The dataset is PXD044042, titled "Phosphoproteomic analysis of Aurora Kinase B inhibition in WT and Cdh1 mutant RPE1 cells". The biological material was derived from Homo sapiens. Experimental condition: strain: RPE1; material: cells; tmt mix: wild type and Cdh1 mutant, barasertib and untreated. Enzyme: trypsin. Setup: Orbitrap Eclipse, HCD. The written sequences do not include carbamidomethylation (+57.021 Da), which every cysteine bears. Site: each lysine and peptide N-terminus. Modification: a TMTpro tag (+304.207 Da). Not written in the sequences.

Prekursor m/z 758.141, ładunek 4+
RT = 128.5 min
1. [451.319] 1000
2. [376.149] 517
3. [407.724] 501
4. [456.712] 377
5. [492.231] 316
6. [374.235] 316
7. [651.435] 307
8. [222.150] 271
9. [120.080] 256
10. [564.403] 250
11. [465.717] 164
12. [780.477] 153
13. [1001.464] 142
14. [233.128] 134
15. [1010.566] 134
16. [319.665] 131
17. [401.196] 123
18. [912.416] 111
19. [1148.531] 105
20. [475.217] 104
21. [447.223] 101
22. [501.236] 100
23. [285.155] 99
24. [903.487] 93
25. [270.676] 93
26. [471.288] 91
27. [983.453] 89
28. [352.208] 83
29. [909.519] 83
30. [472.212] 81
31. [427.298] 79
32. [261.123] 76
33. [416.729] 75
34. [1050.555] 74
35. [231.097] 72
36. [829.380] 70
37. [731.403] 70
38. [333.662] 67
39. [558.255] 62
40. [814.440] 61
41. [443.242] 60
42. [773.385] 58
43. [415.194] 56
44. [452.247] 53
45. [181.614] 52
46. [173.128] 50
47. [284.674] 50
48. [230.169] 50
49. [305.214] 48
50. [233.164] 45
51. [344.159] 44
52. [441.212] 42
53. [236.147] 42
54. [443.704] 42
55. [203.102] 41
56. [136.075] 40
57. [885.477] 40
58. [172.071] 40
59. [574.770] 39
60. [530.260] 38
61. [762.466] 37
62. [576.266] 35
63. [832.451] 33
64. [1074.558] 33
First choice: S[+79.9663]PPYTAFLGNLPYDVTEESIK
How sure: near certain, 99%
Alternatives: none
Modified residues: phosphorylation on S1
Monoisotopic mass: 3028.5332 Da
Matched intensity: 50%
Source protein: Eukaryotic translation initiation factor 4B (EIF4B, P23588)
Location: 93-113
Species: Homo sapiens
Observed mass: 3028.535 Da
Order not shown by the fragments: P2-Y4, L8-V15
Fragment ions:
y1 +K 451.319
y2 +I 564.403
y3 +S 651.435
y4 +E 780.477
y5 +E 909.519
y6 +T 1010.566
y16^2+ 1050.555
b1 +S[+79.9663] 472.212
b4 +PPY 829.380
b6 +TA 1001.464
b7 +F 1148.531
y4-18 762.466
b2-98 471.288
b4-98 731.403
b5-98 832.451
b5-18 912.416
b6-98 903.487
b6-18 983.453
internal LGN 285.155
internal PYD 376.149
internal PYDV 475.217
internal PPYTA 530.260
internal PYDVT 576.266
immonium F 120.080
immonium Y 136.075
cleaved tag 305.214